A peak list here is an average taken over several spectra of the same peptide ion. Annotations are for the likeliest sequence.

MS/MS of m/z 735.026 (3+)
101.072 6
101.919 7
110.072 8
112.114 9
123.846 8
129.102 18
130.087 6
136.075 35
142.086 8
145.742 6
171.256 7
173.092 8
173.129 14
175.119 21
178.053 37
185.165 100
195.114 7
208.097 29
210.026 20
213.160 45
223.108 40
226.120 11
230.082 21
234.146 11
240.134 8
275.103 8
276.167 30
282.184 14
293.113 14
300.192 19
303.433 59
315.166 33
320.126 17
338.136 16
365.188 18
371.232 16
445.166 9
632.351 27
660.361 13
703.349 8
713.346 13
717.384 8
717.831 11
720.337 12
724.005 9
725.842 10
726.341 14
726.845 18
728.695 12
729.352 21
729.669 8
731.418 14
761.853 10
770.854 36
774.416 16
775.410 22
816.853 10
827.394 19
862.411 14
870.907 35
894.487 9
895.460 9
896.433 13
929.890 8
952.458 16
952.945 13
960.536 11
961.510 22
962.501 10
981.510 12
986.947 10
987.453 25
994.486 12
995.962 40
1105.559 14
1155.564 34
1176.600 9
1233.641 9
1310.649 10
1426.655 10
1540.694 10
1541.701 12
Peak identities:
- 136.075: Y immonium
- 175.119: y1
- 185.165: a2
- 213.160: b2
- 282.184: b3-H2O
- 300.192: b3
- 320.126: internal-SYS-H2O
- 338.136: internal-SYS
- 445.166: internal-DNTN
- 632.351: y6
- 713.346: y13^2
- 729.352: precursor-NH3^3
- 731.418: y7
- 761.853: y14-H2O^2
- 770.854: y14^2
- 827.394: y15^2
- 862.411: y16-NH3^2
- 870.907: y16^2
- 894.487: y8
- 952.458: y17^2
- 952.945: y17^2 isotope
- 981.510: y9
- 986.947: y18-H2O^2
- 987.453: y18-NH3^2
- 995.962: y18^2
- 1310.649: y12
- 1540.694: y14
- 1541.701: y14 isotope
Matches:
* IVSYSIN[Deamidated]DNTNSYVNSGKAR (prob. 0.75)
* IVSYSINDN[Deamidated]TNSYVNSGKAR (prob. 0.15)
* IVSYSINDNTN[Deamidated]SYVNSGKAR (prob. 0.10)
Too few site-determining ions to place the modification firmly.

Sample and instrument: Sample origin: Escherichia coli. MS/MS fragmentation: HCD.